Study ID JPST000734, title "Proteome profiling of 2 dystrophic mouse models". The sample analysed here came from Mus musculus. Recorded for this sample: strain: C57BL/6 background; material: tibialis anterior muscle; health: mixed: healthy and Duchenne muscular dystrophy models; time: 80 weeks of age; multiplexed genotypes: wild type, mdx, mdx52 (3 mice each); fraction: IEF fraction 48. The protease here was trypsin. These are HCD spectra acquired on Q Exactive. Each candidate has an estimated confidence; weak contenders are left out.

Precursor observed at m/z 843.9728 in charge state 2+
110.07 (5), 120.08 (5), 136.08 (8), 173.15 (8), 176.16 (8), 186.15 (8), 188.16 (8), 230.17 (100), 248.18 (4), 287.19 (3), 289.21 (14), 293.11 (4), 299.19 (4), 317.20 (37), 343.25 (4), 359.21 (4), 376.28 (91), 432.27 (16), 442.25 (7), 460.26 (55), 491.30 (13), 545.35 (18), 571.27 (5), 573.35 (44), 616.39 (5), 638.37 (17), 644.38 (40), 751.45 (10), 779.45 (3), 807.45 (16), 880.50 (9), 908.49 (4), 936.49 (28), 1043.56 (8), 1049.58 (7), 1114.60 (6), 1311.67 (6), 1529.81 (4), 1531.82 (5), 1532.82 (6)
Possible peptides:
  [TMT6plex]-SE[Methyl]LAYEIFDK[TMT6plex] | good
Chemical formula: C73[13C]8H125N13[15N]2O23 | Monoisotopic mass: 1685.9282 Da | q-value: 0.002 | Protein: Myomesin 2 (Myom2, Q14BI5) | Measured neutral mass: 1685.931 Da
Ion assignments: 120.08 = imm F, 136.08 = imm Y, 230.17 = intact tag, 289.21 = a1, 293.11 = internal YE, 317.20 = b1, 376.28 = y1, 432.27 = a2, 442.25 = b2-H2O, 460.26 = b2, 491.30 = y2, 545.35 = a3, 573.35 = b3, 616.39 = a4, 638.37 = y3, 644.38 = b4, 751.45 = y4, 779.45 = a5, 807.45 = b5, 880.50 = y5, 908.49 = a6, 936.49 = b6, 1043.56 = y6, 1049.58 = b7, 1114.60 = y7, 1311.67 = b9